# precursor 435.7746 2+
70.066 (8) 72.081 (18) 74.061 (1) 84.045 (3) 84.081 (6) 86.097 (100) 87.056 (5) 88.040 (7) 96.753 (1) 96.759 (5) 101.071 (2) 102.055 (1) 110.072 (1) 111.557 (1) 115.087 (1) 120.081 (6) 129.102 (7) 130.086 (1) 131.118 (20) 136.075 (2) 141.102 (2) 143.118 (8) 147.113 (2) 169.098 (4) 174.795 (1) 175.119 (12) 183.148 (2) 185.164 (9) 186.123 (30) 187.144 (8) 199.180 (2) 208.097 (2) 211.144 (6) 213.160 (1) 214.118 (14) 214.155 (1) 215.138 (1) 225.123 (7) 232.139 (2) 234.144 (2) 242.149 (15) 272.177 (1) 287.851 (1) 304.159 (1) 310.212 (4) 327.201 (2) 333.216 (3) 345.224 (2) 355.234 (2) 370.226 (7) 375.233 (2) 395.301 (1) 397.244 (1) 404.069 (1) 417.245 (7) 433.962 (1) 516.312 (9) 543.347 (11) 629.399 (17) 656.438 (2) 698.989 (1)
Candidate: LQIVLER
Estimated confidence: 95%
Modified residues: none
Precursor mass error: +1.4 ppm
Intensity explained: 53%
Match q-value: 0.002
Source protein: SH3 domain-containing protein (TRIADDRAFT_55897, B3RW62)
Explained peaks: Imm-V at 72.081; Imm-E-H2O at 84.045; Imm-L/I at 86.097; Imm-Q at 101.071; Imm-E at 102.055; y1 at 175.119; int(IV-CO) at 185.164; int(IV) at 213.160; a2 at 214.155; b2-NH3 at 225.123; b2 at 242.149; y2 at 304.159; b3 at 355.234; y6-H2O^2+ at 370.226; y3 at 417.245; y4 at 516.312; y5 at 629.399

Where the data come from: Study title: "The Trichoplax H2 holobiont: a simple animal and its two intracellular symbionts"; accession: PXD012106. organism=Trichoplax sp. H2. Sample conditions: material: whole animals. Digestion: trypsin. Run on Q Exactive, fragmented with HCD.